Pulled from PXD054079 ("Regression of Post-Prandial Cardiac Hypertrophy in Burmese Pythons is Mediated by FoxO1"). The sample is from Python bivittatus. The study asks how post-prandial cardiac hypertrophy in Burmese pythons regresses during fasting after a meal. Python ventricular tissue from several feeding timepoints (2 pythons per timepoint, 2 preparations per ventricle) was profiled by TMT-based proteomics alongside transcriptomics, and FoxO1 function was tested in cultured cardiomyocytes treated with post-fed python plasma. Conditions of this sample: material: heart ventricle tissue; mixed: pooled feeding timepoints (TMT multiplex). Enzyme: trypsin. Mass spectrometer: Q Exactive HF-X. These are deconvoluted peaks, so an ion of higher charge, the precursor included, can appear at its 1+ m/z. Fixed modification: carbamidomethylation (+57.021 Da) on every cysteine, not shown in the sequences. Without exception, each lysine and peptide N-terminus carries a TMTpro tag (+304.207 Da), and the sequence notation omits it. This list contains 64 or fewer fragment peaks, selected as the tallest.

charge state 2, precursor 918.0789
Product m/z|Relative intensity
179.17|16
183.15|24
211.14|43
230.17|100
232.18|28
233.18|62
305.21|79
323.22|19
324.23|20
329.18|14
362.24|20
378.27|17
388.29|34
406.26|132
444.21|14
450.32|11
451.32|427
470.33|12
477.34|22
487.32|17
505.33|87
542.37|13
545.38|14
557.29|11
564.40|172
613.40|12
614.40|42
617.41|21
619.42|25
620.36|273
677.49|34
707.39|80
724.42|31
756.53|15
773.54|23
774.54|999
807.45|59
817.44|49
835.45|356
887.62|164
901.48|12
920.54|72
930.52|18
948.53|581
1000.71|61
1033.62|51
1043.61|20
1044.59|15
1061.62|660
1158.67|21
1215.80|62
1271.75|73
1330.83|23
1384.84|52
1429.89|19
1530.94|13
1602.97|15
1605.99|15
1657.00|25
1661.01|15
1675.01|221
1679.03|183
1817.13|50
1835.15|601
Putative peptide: TVDSQLLPLIK (0.99)
Precursor error: +0.4 ppm | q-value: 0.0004 | Organism: Python bivittatus | Stretches of unproven order: none
Annotated peaks:
mz,ion
451.32,y1
564.40,y2
677.49,y3
774.54,y4
887.62,y5
1000.71,y6
1215.80,y8
1330.83,y9
1429.89,y10
406.26,b1
505.33,b2
620.36,b3
707.39,b4
835.45,b5
948.53,b6
1061.62,b7
1158.67,b8
1271.75,b9
1384.84,b10
756.53,y4-H2O
487.32,b2-H2O
817.44,b5-H2O
930.52,b6-H2O
1043.61,b7-H2O
1044.59,b7-NH3
378.27,a1
477.34,a2
807.45,a5
920.54,a6
1033.62,a7
1835.15,parent
183.15,internal-LP-CO
211.14,internal-LP
324.23,internal-LLP
329.18,internal-SQL
444.21,internal-DSQL
305.21,tag ion